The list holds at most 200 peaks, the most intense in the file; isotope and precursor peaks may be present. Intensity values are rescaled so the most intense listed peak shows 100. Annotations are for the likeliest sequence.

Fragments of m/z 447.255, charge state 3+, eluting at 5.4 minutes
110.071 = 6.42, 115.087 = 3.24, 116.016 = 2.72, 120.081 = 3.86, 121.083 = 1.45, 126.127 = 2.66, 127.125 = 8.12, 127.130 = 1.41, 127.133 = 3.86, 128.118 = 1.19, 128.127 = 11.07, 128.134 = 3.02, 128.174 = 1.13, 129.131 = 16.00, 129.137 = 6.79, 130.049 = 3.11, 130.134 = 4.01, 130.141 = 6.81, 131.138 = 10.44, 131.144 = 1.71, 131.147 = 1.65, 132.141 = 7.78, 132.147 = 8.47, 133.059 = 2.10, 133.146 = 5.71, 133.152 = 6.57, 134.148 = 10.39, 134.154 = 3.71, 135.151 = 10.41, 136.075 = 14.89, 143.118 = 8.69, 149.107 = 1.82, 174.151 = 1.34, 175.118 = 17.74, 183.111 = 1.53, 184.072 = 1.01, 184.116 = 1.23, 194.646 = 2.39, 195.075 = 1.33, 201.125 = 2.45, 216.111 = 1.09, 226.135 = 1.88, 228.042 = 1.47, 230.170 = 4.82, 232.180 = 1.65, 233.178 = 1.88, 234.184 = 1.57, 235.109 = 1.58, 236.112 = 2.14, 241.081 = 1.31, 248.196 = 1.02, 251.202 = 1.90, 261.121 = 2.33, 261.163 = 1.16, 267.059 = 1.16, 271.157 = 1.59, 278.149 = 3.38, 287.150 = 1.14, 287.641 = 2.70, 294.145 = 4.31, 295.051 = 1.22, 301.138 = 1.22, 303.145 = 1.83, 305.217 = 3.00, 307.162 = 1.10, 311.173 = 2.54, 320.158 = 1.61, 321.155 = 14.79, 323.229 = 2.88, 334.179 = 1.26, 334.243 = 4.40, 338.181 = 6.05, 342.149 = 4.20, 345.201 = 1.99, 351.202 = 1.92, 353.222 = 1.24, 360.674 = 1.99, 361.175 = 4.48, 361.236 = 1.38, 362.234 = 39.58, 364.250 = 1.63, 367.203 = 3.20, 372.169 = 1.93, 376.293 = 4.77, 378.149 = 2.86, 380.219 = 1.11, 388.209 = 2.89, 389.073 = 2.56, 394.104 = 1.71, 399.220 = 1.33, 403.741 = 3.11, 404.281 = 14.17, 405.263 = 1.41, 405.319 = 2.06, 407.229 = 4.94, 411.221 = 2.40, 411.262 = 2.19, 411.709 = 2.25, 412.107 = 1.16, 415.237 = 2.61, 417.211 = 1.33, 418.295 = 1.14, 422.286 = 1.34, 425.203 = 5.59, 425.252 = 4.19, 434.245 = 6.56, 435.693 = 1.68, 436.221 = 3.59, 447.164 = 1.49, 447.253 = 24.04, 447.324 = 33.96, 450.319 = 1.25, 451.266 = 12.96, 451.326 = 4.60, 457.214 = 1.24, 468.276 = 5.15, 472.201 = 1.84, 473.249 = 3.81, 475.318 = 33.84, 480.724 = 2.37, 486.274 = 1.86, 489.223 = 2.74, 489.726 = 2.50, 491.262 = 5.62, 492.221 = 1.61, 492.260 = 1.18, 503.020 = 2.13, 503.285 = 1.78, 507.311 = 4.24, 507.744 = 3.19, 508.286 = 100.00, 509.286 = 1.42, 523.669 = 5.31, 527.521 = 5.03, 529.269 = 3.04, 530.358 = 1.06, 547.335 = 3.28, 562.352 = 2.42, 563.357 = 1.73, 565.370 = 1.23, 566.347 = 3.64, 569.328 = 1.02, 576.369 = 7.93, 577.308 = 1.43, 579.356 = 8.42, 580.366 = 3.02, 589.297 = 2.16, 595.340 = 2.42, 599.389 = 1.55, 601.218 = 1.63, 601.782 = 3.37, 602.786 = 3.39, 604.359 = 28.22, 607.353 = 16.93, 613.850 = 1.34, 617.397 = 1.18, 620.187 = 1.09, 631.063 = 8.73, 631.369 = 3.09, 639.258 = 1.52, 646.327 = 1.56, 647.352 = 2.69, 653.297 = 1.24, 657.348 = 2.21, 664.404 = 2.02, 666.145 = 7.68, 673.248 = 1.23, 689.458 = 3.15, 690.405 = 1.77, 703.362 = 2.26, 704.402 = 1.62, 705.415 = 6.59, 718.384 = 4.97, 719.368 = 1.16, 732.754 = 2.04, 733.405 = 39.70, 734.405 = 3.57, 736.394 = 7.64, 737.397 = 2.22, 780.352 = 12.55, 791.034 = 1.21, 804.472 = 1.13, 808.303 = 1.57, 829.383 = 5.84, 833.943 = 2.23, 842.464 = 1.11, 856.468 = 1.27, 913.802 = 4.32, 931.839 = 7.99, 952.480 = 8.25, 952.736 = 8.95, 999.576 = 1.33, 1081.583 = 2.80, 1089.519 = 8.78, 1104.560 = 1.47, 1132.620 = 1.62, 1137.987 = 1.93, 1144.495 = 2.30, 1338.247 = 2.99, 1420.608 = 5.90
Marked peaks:
126.127  reporter
127.125  reporter
127.130  reporter
127.133  reporter
128.127  reporter
128.134  reporter
129.131  reporter
129.137  reporter
130.134  reporter
130.141  reporter
131.138  reporter
131.144  reporter
131.147  reporter
132.141  reporter
132.147  reporter
133.146  reporter
133.152  reporter
134.148  reporter
134.154  reporter
135.151  reporter
136.075  immonium Y
175.118  y1+
226.135  y3++
321.155  y2-NH3+
334.243  a1+
338.181  y2+
362.234  b1+
399.220  int EVGI
447.253  parent+++
451.266  y3+
475.318  b2+
491.262  y4-NH3+
508.286  y4+
509.286  y4+ 13C
576.369  a3+
604.359  b3+
607.353  y5+
718.384  y6-H2O+
719.368  y6-NH3+
733.405  b4+
734.405  b4+ 13C
736.394  y6+
737.397  y6+ 13C
Plausible peptides:
* [+304.2071]-GIEEVGIYR	99%
Modified residues: a TMTpro tag on the N-terminus
Calculated monoisotopic mass: 1338.7468 Da
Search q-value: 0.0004
Residues the ladder does not order: none

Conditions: The sample analysed here came from Homo sapiens. Recorded for this sample: run type: fraction series; material: spinal cord tissue; extract: high-pH reversed-phase peptide fraction; fraction: 62. Protease used: trypsin. Acquisition: HCD on Orbitrap Astral.